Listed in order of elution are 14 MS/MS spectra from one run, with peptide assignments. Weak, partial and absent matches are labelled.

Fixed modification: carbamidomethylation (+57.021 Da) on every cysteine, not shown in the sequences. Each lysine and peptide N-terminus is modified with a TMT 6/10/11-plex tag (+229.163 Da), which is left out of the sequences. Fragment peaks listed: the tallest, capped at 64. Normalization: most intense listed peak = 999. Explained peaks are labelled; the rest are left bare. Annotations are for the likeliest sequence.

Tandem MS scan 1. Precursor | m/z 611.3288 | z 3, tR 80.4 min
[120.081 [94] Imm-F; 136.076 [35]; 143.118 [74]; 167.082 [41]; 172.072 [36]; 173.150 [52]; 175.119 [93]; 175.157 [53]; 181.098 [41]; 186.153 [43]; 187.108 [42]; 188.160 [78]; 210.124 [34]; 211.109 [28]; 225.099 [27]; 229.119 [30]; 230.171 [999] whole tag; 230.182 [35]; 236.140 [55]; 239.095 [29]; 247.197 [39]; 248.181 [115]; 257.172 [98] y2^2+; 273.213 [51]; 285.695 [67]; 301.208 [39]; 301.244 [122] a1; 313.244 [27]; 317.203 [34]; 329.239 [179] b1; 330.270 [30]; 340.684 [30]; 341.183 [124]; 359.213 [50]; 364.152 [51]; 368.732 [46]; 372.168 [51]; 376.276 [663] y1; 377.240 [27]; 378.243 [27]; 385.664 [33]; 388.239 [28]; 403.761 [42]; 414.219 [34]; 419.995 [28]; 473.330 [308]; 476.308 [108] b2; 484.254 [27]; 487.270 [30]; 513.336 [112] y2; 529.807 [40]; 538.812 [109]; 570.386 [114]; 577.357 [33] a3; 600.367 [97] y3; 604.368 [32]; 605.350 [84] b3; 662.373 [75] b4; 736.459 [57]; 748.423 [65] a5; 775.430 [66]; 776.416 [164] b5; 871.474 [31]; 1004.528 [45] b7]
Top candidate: VFQ[Deamidated]GNLDNNSHK
ID confidence: probable, 95%

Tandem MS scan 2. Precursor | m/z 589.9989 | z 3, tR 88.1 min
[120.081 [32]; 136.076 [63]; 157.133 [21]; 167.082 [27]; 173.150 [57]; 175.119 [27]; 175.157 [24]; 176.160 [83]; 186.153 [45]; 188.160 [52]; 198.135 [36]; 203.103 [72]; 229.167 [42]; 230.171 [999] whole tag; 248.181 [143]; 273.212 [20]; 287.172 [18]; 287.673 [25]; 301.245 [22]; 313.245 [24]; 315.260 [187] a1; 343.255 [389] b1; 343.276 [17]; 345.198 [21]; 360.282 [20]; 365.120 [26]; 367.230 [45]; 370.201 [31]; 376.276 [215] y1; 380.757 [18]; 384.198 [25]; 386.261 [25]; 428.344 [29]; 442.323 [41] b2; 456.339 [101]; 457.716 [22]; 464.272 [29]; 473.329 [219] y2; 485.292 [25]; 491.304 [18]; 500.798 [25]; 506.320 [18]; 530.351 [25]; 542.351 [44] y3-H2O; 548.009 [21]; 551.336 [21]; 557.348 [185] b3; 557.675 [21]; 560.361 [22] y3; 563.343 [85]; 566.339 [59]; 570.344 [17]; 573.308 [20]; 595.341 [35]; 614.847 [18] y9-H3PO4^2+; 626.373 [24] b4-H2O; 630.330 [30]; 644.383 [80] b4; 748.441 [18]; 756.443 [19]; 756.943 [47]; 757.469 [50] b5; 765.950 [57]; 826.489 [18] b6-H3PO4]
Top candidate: LVDSLS[Phospho]QRSPK
ID confidence: favoured, 70%
Next best: LVDSLSQRS[Phospho]PK - outside chance, 25%

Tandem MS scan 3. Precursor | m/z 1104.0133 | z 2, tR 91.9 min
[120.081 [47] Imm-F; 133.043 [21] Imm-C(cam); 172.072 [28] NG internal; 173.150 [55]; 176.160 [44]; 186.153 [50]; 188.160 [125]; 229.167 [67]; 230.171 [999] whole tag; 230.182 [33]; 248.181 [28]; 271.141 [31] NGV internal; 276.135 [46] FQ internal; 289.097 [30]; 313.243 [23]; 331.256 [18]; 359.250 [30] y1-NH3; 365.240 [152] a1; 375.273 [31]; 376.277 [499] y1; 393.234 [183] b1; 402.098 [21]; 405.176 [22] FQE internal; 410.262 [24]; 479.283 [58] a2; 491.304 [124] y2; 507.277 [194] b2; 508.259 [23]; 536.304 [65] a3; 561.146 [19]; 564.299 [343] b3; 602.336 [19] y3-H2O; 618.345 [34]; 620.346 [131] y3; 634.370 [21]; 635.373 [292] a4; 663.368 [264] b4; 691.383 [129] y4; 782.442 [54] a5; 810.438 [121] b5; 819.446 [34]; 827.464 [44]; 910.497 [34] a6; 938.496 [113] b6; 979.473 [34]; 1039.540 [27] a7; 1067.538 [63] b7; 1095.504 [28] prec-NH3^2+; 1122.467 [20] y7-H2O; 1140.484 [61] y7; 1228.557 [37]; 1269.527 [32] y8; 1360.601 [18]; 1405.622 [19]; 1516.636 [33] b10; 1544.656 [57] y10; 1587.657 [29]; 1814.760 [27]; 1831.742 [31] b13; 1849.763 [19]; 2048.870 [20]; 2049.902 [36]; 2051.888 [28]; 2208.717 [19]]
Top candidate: YNGVFQECCQ[Deamidated]AEDK
ID confidence: probable, 95%

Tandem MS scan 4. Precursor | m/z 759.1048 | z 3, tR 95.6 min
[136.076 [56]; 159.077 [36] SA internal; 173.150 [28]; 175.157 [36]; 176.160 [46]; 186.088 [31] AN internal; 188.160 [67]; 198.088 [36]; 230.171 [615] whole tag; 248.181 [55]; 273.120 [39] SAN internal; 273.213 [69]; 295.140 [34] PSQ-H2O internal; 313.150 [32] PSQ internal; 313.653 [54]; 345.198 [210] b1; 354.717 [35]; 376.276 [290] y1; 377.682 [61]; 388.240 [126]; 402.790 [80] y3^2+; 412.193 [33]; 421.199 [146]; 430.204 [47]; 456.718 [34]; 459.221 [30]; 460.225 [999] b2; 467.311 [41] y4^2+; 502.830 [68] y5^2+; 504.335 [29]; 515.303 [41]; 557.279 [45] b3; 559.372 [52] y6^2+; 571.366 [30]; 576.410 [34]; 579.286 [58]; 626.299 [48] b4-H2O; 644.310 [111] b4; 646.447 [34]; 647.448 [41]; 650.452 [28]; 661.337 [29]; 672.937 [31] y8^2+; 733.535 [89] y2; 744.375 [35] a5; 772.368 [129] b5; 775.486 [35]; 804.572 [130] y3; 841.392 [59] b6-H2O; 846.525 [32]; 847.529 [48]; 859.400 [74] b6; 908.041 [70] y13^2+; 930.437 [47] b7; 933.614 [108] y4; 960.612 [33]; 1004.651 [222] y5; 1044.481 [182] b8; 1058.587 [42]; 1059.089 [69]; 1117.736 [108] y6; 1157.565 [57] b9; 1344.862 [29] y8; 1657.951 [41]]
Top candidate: DDPSQSANLLAEAKK isolated at M+1
ID confidence: secure, 99%

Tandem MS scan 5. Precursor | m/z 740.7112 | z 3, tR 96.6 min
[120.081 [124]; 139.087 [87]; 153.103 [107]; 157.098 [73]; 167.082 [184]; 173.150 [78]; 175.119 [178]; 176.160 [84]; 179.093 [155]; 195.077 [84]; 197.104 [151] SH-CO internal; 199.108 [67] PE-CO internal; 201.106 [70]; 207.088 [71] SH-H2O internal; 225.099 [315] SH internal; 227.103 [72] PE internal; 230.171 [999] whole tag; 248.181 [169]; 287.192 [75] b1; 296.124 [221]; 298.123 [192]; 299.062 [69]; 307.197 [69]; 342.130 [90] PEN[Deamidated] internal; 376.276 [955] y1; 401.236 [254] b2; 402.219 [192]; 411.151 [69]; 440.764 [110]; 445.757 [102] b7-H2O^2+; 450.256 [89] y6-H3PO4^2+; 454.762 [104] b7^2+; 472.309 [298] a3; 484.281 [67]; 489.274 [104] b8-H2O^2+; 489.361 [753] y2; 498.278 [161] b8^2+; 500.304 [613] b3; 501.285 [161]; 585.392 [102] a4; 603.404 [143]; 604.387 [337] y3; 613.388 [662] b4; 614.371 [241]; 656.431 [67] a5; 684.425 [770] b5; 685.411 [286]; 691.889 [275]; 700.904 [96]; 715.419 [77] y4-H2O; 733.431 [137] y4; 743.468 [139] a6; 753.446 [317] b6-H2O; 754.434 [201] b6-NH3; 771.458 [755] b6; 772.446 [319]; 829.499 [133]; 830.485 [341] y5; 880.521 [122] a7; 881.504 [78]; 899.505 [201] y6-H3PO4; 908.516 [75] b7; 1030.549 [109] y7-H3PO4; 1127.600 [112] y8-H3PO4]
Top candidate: GNVLASHSPMS[Phospho]PEN[Deamidated]IK
ID confidence: probable, 90%

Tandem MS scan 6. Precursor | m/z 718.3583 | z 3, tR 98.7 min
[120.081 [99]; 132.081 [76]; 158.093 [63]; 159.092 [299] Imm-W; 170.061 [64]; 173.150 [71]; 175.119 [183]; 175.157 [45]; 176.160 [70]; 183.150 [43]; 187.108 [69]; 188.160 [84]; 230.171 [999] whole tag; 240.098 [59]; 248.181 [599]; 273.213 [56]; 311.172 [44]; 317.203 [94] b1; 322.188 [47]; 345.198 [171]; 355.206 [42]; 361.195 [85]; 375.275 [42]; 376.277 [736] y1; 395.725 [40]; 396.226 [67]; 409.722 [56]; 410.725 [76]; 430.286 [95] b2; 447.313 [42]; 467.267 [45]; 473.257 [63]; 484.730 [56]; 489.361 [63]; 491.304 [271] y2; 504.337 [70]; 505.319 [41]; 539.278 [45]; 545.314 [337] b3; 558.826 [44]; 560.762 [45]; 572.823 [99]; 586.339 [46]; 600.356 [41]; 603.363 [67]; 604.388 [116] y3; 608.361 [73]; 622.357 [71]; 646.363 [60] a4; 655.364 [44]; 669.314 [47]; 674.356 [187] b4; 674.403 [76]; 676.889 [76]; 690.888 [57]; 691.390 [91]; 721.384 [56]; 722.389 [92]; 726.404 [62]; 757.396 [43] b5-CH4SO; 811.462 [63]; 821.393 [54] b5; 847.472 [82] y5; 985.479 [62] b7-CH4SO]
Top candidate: SIDEM[Oxidation]NNAWENLN[Deamidated]K
ID confidence: secure, 99%

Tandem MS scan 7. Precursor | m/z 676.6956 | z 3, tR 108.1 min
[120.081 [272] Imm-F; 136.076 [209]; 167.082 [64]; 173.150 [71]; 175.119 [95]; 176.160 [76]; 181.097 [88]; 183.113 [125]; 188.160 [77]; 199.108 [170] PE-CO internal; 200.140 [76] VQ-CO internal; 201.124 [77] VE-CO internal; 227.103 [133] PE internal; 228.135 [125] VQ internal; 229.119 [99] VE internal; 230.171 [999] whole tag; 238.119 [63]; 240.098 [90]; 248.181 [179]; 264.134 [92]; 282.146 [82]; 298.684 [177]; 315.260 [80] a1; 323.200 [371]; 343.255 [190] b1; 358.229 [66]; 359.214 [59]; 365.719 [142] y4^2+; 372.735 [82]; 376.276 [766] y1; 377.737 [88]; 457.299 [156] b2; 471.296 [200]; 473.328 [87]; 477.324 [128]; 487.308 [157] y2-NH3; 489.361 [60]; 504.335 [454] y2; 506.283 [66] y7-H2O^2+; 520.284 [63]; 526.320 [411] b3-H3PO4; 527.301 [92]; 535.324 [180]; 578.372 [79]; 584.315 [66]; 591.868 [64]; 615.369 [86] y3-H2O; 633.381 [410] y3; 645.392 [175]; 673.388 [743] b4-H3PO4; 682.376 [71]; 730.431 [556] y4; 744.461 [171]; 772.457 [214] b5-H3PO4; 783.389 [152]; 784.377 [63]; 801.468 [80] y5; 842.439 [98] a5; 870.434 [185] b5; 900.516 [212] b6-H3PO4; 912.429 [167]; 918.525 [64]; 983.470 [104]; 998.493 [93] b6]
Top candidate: LNS[Phospho]FVQVEAPEQK isolated at M+1
ID confidence: secure, 99%

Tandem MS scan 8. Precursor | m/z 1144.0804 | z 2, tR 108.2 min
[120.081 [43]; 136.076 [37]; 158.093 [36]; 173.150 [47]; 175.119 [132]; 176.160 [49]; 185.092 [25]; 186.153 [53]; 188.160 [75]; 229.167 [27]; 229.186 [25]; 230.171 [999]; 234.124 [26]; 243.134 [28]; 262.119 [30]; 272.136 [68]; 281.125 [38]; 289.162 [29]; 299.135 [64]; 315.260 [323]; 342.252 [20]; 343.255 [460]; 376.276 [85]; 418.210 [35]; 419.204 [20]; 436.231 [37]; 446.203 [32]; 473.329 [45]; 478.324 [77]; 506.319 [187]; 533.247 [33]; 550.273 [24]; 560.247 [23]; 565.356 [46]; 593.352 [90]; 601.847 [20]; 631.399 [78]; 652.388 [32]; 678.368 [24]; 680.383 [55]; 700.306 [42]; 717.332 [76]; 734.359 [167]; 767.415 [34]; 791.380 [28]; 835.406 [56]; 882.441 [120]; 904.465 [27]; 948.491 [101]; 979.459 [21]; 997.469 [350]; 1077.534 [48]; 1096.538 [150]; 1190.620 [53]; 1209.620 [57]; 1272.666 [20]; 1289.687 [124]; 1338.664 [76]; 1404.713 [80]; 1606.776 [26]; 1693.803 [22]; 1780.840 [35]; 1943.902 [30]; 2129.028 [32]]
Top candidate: no confident match

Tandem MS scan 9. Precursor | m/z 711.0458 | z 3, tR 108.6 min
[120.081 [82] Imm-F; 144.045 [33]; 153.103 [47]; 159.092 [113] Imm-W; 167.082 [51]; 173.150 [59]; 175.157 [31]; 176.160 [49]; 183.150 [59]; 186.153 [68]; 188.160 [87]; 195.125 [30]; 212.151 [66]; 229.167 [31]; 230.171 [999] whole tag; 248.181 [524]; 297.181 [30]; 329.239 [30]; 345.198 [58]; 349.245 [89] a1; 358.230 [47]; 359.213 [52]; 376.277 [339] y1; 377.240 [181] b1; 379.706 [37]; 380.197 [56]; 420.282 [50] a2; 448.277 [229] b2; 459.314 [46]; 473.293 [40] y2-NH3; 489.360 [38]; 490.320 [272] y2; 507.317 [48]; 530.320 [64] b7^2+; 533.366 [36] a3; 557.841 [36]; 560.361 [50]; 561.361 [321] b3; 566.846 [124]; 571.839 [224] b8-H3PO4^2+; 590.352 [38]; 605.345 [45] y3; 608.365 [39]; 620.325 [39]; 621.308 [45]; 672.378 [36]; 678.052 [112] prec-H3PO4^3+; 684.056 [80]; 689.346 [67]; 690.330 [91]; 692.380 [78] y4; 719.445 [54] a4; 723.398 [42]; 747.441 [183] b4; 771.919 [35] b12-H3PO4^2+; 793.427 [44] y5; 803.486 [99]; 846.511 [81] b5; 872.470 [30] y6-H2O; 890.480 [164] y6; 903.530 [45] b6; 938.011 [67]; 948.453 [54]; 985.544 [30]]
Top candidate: FALWVGRT[Phospho]PTSDNK isolated at M+1
ID confidence: secure, 99%

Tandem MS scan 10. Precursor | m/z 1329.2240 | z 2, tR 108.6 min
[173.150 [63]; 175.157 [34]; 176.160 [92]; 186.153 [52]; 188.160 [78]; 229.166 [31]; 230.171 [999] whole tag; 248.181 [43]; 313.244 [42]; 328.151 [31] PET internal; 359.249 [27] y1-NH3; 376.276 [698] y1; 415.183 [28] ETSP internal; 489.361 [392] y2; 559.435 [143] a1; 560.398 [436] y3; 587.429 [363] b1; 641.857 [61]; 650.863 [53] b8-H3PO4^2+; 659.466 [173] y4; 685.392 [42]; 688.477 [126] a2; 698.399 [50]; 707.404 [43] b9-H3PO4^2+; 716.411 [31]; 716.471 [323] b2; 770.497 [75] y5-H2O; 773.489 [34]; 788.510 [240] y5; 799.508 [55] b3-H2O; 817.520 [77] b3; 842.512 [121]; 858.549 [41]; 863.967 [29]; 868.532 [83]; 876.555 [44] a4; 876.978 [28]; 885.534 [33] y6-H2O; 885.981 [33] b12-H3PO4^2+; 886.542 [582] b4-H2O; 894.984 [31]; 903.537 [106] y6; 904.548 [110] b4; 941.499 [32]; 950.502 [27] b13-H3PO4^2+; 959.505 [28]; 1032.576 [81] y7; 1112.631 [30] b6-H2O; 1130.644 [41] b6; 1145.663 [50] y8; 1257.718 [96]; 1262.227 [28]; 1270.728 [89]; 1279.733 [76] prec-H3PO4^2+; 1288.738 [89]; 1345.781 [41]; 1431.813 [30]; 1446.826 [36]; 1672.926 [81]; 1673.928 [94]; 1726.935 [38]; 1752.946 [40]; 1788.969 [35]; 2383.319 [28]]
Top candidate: KETSPETS[Phospho]LIQ[Deamidated]DEVALK isolated at M+1
ID confidence: probable, 90%

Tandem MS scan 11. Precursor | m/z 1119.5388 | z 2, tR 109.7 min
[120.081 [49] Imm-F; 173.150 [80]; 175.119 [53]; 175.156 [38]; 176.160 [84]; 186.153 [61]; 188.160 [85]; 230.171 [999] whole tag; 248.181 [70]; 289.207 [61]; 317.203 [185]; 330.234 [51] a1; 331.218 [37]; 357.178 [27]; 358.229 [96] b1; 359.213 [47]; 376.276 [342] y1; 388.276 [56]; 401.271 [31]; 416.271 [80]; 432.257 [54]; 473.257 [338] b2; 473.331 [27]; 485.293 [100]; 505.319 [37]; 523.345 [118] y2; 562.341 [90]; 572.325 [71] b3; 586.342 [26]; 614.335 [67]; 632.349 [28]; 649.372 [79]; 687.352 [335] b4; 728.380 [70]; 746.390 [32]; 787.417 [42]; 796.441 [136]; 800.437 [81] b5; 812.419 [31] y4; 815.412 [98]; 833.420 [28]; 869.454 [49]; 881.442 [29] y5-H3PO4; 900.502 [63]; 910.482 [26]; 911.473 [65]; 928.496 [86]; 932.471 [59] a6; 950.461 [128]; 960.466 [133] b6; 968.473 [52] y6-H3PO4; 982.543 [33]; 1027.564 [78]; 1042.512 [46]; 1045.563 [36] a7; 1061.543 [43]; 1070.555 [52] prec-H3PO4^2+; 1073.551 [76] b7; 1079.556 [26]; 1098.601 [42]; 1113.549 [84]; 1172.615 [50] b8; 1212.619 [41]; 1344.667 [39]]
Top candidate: QDVDLCLVSS[Phospho]CEFK
ID confidence: favoured, 75%
Next best: QDVDLCLVS[Phospho]SCEFK - outside chance, 20%
Another precursor seems to contribute: SVSENS[Phospho]LVAMDFSGEK (2+, m/z 1119.54): 416.271 b2, 505.319 y2, 562.341 y3, 632.349 b4, 649.372 y4, 746.390 b5, 796.441 y5, 911.473 y6, 1042.512 y7, 1113.549 y8, 1212.619 y9

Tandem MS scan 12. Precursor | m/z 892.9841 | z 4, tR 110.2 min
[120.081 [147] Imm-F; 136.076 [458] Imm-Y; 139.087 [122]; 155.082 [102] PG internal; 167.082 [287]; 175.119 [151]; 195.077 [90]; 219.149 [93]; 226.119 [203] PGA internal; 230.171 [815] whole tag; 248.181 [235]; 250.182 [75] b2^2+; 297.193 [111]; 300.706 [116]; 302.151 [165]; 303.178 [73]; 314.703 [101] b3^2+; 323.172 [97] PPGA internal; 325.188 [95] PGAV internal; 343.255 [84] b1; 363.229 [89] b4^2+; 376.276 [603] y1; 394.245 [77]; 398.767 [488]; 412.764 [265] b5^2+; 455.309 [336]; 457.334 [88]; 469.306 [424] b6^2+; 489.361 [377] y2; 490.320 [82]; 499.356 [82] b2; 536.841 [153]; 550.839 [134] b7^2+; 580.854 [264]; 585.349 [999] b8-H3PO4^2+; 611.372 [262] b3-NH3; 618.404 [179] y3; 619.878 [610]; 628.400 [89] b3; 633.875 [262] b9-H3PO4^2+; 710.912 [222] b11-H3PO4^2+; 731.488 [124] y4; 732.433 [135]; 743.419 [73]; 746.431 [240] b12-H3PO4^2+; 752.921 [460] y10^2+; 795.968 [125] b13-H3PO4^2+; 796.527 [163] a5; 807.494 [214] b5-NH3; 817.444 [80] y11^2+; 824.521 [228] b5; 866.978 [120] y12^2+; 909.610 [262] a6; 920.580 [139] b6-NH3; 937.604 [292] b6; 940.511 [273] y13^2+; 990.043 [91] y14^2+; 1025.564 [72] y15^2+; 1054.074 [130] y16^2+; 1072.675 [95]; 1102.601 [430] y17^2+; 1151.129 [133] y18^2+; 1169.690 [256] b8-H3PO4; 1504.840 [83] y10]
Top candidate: LREPVLYS[Phospho]PPGAVFVEPNRNEYLELK isolated at M+1
ID confidence: secure, 99%

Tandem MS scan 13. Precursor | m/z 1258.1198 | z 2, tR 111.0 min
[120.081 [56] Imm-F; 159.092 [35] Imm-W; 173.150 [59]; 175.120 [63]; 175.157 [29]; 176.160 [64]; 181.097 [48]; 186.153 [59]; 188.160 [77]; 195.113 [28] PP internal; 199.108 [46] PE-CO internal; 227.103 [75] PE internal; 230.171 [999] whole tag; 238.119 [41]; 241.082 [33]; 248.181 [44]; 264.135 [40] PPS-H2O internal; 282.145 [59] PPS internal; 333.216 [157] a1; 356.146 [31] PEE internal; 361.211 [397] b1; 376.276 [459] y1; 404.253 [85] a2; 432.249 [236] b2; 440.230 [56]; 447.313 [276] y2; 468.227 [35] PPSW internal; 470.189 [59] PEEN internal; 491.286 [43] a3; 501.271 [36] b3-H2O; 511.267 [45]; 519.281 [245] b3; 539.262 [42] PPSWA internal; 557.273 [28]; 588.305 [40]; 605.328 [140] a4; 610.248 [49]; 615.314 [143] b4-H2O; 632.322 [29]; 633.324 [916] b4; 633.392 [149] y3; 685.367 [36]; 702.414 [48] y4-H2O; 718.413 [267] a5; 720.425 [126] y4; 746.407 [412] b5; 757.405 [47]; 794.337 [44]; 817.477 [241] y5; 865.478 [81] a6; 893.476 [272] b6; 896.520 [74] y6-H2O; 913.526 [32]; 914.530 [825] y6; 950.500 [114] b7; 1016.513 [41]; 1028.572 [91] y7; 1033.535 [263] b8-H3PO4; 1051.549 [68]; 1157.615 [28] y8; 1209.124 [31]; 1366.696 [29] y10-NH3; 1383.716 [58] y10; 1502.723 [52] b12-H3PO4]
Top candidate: MASNIFGT[Phospho]PEENPPSWAK isolated at M+1
ID confidence: secure, 99%

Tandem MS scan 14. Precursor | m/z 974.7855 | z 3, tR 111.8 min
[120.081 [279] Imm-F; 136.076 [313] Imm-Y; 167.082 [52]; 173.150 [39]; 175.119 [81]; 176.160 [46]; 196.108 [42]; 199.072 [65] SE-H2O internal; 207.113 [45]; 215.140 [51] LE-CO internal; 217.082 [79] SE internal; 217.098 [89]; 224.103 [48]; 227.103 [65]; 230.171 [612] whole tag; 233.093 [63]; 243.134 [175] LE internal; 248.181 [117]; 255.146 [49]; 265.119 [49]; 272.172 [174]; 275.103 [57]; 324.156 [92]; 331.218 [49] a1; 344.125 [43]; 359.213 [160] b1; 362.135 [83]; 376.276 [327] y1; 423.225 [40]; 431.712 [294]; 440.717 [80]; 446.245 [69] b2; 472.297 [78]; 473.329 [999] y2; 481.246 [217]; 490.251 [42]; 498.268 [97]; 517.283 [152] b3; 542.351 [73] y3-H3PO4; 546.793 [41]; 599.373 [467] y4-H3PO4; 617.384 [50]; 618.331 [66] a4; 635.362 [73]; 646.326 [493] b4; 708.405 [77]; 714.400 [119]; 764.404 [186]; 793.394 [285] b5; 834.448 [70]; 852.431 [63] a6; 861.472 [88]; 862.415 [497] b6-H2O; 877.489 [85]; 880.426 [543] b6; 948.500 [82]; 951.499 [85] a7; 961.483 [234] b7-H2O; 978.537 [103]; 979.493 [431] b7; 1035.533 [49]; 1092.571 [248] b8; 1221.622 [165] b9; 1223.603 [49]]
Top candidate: ESAEFSVLEYSEMGSSFNGS[Phospho]PK isolated at M+2
ID confidence: outside chance, 20%
Next best: ESAEFSVLEYSEMGS[Phospho]SFNGSPK isolated at M+2 - outside chance, 20%; ESAEFSVLEYS[Phospho]EMGSSFN[Deamidated]GSPK isolated at M+1 - outside chance, 20%; ESAEFSVLEYS[Phospho]EMGSSFNGSPK isolated at M+2 - outside chance, 15%

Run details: Sample source (organism): Mus musculus. Conditions of this sample: material: cultured cortical neurons; time: 14-15 days in vitro; medium: Basal Medium Eagle with B-27, FBS, glucose, L-glutamine; extract: phosphopeptide enrichment; mixed conditions: control vector (channels 126-128C) and Slk knockdown shRNA (channels 129N-131). The protein sample was treated with trypsin for digestion. Fragment spectra were generated by HCD and measured on Q Exactive.